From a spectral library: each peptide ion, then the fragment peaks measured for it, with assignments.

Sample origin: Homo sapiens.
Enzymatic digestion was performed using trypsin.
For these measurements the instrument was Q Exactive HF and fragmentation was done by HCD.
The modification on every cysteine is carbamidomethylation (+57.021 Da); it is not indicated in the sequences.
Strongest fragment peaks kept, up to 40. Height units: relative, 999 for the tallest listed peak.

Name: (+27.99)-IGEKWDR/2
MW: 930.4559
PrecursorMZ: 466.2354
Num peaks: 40
112.086 47 imm(R-NH3)
114.091 233 a1+
116.071 32
120.081 35
129.102 862
136.076 30
141.066 29
142.086 106 b1+
158.092 40 y1-NH3+
159.076 63 int. GE-CO
159.092 49 imm(W)
159.113 89
170.045 34
175.119 672 y1+
181.097 121 b2-H2O+
187.071 175 int. GE
199.108 139 b2+
240.134 130
266.149 69
290.145 210 y2+
294.151 90 y4-NH3++
297.158 40
302.664 173 y4++
358.179 81 y5-H2O++
367.182 29 y5++
395.696 257 y6++
430.204 37
438.234 38 b4-H2O+
448.224 42
452.242 39
457.230 406 parent-H2O++
459.198 31 y3-NH3+
476.225 999 y3+
587.294 54 y4-NH3+
604.320 606 y4+
733.365 143 y5+
746.404 84
757.356 59 b6+
790.385 198 y6+
800.370 38
Confidence: probable, 90%